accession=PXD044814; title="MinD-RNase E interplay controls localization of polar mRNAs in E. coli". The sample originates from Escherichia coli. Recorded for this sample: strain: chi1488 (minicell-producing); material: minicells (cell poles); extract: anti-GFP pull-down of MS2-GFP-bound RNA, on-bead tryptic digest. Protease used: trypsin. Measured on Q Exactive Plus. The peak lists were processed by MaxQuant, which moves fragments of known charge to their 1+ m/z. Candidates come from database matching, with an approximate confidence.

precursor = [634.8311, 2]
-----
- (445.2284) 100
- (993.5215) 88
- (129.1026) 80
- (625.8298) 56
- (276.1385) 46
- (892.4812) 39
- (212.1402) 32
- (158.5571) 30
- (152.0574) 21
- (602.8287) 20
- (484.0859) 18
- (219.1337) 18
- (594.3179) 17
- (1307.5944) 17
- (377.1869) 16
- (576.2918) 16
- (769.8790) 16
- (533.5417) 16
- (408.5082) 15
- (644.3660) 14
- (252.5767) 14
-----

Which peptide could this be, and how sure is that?
M[Oxidation]KTFTAKPETV
ID confidence: 99%

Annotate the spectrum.
212.1402 = b2-CH4SO | 219.1337 = y2 | 276.1385 = b2 | 377.1869 = b3 | 445.2284 = y4 | 576.2918 = b10(2+) | 602.8287 = prec-CH4SO(2+) | 625.8298 = prec-H2O(2+) | 644.3660 = y6 | 892.4812 = y8 | 993.5215 = y9